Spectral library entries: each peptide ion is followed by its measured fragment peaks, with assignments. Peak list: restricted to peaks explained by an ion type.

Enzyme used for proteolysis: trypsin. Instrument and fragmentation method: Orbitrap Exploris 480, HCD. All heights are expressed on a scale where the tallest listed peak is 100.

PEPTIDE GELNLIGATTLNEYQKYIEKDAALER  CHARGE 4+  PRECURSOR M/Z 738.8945
m=809.77 i=100.0 = y21(3+) M+1
m=771.73 i=76.5 = y20(3+)
m=1157.09 i=58.7 = y20(2+)
m=935.47 i=58.5 = y15(2+)
m=136.08 i=47.8 = immonium Y
m=809.43 i=40.3 = y21(3+)
m=992.02 i=37.7 = y16(2+)
m=187.07 i=34.7 = b2
m=1093.08 i=27.3 = y18(2+)
m=674.35 i=27.2 = y6
m=341.22 i=25.6 = internal LNL
m=559.32 i=24.5 = y5
m=414.21 i=22.0 = b4
m=802.45 i=21.4 = y7
m=300.16 i=21.2 = b3
m=175.12 i=20.0 = y1
m=931.49 i=19.6 = y8
m=159.08 i=19.6 = a2
Probability correct: 99%

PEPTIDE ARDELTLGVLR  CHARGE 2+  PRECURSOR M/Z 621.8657
m=175.12 i=100.0 = y1
m=1015.58 i=84.6 = y9
m=955.52 i=54.9 = b9
m=856.46 i=45.4 = b8
m=658.43 i=42.8 = y6
m=1068.62 i=39.0 = b10
m=211.12 i=38.8 = b2-NH3
m=771.52 i=38.0 = y7
m=613.36 i=34.9 = prec-NH3(2+)
m=900.56 i=34.3 = y8
m=271.18 i=28.2 = y2-NH3
m=228.15 i=24.6 = b2
m=158.09 i=23.9 = y1-NH3
m=472.22 i=21.8 = b4
m=1040.62 i=21.7 = a10
m=612.86 i=21.6 = prec-H2O(2+)
m=455.19 i=21.0 = b4-NH3
m=102.06 i=20.4 = immonium E
Probability correct: 99%